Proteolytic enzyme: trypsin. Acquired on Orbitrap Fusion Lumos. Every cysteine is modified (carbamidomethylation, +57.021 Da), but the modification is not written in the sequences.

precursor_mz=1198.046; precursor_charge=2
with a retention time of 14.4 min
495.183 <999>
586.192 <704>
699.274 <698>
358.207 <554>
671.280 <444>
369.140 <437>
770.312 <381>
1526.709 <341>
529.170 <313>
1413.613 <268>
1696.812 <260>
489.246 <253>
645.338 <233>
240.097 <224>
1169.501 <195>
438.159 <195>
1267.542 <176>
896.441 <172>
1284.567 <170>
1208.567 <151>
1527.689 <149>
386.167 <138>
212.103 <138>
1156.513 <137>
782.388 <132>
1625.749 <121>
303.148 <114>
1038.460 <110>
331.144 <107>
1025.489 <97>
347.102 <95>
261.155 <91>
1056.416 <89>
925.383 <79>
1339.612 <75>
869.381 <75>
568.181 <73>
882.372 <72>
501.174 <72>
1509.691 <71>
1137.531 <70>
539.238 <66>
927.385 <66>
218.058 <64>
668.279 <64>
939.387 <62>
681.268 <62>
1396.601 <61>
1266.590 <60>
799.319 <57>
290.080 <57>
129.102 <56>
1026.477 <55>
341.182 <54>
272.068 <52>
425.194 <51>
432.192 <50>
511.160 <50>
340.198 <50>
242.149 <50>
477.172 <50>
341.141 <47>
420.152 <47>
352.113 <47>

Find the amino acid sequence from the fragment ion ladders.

Precursor m/z 1198.046, charge 2+, neutral mass 2394.077 Da.

y ions read from the C-terminal end; the starting point is water plus a proton (19.018):
y2 261.155: +242.137 = a gap that could be E + L/I, or K + N
y3 358.207: +97.052 = P
y4 489.246: +131.039 = M
y(n) 645.338: +156.092 = a gap that could be R, or G + V
y(n) 782.388: +137.050 = H
y(n) 896.441: +114.053 = N
y(n) 1025.489: +129.048 = E
y(n) 1156.513: +131.024 = M
y(n) 1284.567: +128.054 = Q
y(n) 1413.613: +129.046 = E
y(n) 1526.709: +113.096 = L/I
y(n) 1696.812: +170.103 = a gap that could be A + V, or G + L/I
Mass difference, last y ion to MH+: 698.27 = a stretch of undetermined residues

b ions read from the N-terminal end; the starting point is a proton (1.007):
b(n) 240.097: +239.090 = a stretch of undetermined residues
b(n) 369.140: +129.043 = E
b(n) 529.170: +160.030 = C(+57.02)
b(n) 586.192: +57.022 = G
b(n) 699.274: +113.082 = L/I
b(n) 770.312: +71.038 = A
b(n) 869.381: +99.069 = V

From these steps alone: [gap 239.090]ECGLAVLEQMENH[gap 156.092]MP[gap 242.137]. Mass does not tell L from I, so L stands for either.

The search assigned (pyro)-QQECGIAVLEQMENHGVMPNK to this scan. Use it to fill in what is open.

239.090 Da is (pyro)-QQ, whose residues add up to 239.091.
156.092 Da is GV, whose residues add up to 156.090.
242.137 Da is NK, whose residues add up to 242.138.
Its calculated mass is 2394.077 Da, and the precursor gives 2394.077.

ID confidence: high
Peak annotations:
m/z 261.16: y(2)
m/z 358.21: y(3)
m/z 489.25: y(4)
m/z 645.34: y(6)
m/z 782.39: y(7)
m/z 896.44: y(8)
m/z 1025.49: y(9)
m/z 1156.51: y(10)
m/z 1284.57: y(11)
m/z 1413.61: y(12)
m/z 1526.71: y(13)
m/z 1696.81: y(15)
m/z 240.10: b(2)
m/z 369.14: b(3)
m/z 529.17: b(4)
m/z 586.19: b(5)
m/z 699.27: b(6)
m/z 770.31: b(7)
m/z 869.38: b(8)
m/z 129.10: y(1)-H2O
m/z 340.20: y(3)-H2O
m/z 341.18: y(3)-NH3
m/z 1267.54: y(11)-NH3
m/z 1396.60: y(12)-NH3
m/z 1509.69: y(13)-NH3
m/z 352.11: b(3)-NH3
m/z 511.16: b(4)-H2O
m/z 568.18: b(5)-H2O
m/z 681.27: b(6)-H2O
m/z 212.10: a(2)
m/z 341.14: a(3)
m/z 501.17: a(4)
m/z 671.28: a(6)
m/z 218.06: int CG
m/z 242.15: int GIA
m/z 272.07: int EC-H2O
m/z 290.08: int EC
m/z 331.14: int CGI
m/z 347.10: int ECG
m/z 425.19: int HGVM